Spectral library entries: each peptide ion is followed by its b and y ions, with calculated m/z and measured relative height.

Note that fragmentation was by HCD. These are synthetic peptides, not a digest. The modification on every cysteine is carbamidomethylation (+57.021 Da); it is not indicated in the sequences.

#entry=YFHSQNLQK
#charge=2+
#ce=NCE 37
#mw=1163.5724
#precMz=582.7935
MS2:
1. (147.113,0.740) y1
2. (275.171,0.300) y2
3. (311.139,0.060) b2
4. (388.255,0.190) y3
5. (389.169,0.080) b6²⁺
6. (427.728,0.740) y7²⁺
7. (445.711,0.030) b7²⁺
8. (448.198,0.670) b3
9. (501.262,0.070) y8²⁺
10. (502.298,0.240) y4
11. (535.230,0.130) b4
12. (630.357,0.130) y5
13. (663.289,0.190) b5
14. (717.389,1.000) y6
15. (777.331,0.530) b6
16. (854.448,0.510) y7
17. (890.416,0.220) b7
18. (1001.516,0.050) y8
19. (1018.474,0.030) b8

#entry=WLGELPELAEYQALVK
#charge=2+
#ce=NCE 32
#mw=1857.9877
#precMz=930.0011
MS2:
1. (147.113,0.080) y1
2. (246.181,0.110) y2
3. (300.171,0.820) b2
4. (357.192,0.310) b3
5. (359.265,0.080) y3
6. (430.302,0.150) y4
7. (486.235,0.530) b4
8. (558.361,0.150) y5
9. (599.319,0.180) b5
10. (630.845,0.180) y11²⁺
11. (687.387,0.030) y12²⁺
12. (721.424,0.190) y6
13. (825.414,0.020) b7
14. (850.467,0.130) y7
15. (921.504,0.230) y8
16. (938.498,0.010) b8
17. (1034.588,0.130) y9
18. (1163.631,0.060) y10
19. (1260.683,1.000) y11
20. (1373.767,0.120) y12
21. (1502.810,0.020) y13
22. (1559.832,0.160) y14
23. (1672.916,0.010) y15

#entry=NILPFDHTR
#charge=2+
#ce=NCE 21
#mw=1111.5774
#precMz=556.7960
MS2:
1. (228.134,0.530) b2
2. (341.218,0.370) b3
3. (386.690,0.170) y6²⁺
4. (413.226,0.020) y3
5. (443.233,0.470) y7²⁺
6. (499.775,0.020) y8²⁺
7. (528.253,0.010) y4
8. (675.321,0.020) y5
9. (772.374,1.000) y6
10. (885.458,0.260) y7

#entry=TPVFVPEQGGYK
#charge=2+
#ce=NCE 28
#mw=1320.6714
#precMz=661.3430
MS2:
1. (147.113,0.030) y1
2. (199.108,0.140) b2
3. (298.176,0.210) b3
4. (389.690,0.020) y7²⁺
5. (424.219,0.040) y4
6. (439.224,0.020) y8²⁺
7. (445.245,0.210) b4
8. (544.313,0.130) b5
9. (552.278,0.050) y5
10. (610.819,0.120) y11²⁺
11. (681.320,0.020) y6
12. (778.373,1.000) y7
13. (877.441,0.330) y8
14. (1024.510,0.450) y9
15. (1123.578,0.180) y10